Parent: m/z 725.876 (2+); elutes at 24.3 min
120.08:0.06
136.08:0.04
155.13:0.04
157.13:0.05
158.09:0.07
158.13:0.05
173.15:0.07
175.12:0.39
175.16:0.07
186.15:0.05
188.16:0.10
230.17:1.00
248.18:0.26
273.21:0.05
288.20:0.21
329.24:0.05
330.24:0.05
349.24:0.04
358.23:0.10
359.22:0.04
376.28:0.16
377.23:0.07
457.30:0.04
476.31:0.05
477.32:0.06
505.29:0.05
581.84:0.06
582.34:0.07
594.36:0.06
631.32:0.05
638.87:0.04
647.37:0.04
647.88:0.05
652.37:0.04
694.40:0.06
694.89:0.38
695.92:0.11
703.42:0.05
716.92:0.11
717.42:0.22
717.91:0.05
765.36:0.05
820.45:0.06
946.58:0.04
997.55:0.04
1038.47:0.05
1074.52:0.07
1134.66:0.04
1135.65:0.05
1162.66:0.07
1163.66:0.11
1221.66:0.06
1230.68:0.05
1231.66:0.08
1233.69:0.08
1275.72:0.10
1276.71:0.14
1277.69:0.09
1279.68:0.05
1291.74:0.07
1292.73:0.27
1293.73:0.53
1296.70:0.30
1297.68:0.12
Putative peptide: (tmt)-FVQSEAQQER [90%]
PTMs: a TMT 6/10/11-plex tag on the N-terminus
Theoretical neutral mass: 1449.7415 Da
Cleavages seen: 4 of 9
Protein: Cell division cycle 7-related protein kinase (CDC7, O00311)
Precursor neutral mass: 1449.737 Da
Residues whose order the peaks leave open: Q3-E5, A6-E9
Explained peaks: 175.12 y1+, 631.32 y5+, 1074.52 y9+, 377.23 b1+, 476.31 b2+, 820.45 b5+, 158.09 y1-NH3+, 349.24 a1+, 120.08 Imm-F, 230.17 cleaved tag

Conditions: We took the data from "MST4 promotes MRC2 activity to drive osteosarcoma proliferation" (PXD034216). The sample originates from Homo sapiens. Recorded for this sample: strain: SaOS-2; material: osteosarcoma cells; tmt mix: MST4 overexpression and empty vector control, three replicates each. Protease used: trypsin. Instrument: Orbitrap Fusion, HCD.